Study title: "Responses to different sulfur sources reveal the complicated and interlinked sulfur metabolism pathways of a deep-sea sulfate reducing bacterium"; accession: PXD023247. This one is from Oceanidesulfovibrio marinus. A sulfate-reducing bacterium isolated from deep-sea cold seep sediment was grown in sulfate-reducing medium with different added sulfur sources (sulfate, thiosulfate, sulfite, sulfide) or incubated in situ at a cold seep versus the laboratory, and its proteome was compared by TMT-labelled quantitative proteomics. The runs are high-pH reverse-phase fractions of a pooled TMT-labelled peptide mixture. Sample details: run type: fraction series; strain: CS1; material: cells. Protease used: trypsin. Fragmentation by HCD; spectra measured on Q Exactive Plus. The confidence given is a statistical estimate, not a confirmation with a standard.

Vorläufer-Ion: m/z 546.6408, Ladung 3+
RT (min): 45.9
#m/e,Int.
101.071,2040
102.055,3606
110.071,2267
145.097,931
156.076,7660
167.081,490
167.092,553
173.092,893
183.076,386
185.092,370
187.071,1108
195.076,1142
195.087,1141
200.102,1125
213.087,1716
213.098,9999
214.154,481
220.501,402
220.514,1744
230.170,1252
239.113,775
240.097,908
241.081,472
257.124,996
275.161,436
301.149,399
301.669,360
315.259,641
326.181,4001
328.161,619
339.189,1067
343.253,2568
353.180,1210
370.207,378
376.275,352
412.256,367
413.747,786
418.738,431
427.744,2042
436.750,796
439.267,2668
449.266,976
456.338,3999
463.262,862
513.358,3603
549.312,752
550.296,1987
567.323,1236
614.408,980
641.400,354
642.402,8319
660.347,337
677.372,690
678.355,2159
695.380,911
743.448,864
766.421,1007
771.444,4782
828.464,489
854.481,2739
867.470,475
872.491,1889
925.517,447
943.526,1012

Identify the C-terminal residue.
Histidine, written H.

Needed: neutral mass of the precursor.
From (m/z − 1.00728) × 3 we get 1636.901 Da.

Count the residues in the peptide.
13 residues long.

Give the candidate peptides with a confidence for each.
(tmt)-LLGEETAQQLLGH, probability 0.99

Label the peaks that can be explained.
- 101.071: immonium Q
- 102.055: immonium E
- 110.071: immonium H
- 145.097: TA-CO internal
- 156.076: y1
- 173.092: TA internal
- 187.071: GE internal
- 195.087: y2-H2O
- 200.102: AQ internal
- 213.098: y2
- 230.170: cleaved tag
- 257.124: QQ internal
- 301.149: TAQ internal
- 315.259: a1
- 326.181: y3
- 328.161: AQQ internal
- 343.253: b1
- 370.207: QQL internal
- 412.256: QLLG internal
- 439.267: y4
- 456.338: b2
- 513.358: b3
- 550.296: y5-NH3
- 567.323: y5
- 614.408: a4
- 642.402: b4
- 678.355: y6-NH3
- 695.380: y6
- 743.448: a5
- 766.421: y7
- 771.444: b5
- 854.481: b6-H2O
- 867.470: y8
- 872.491: b6
- 925.517: b7-H2O
- 943.526: b7

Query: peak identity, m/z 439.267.
mz=439.267; ion=y4; description=the last 4 residues (LLGH), charge 1+

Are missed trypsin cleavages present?
No site was missed.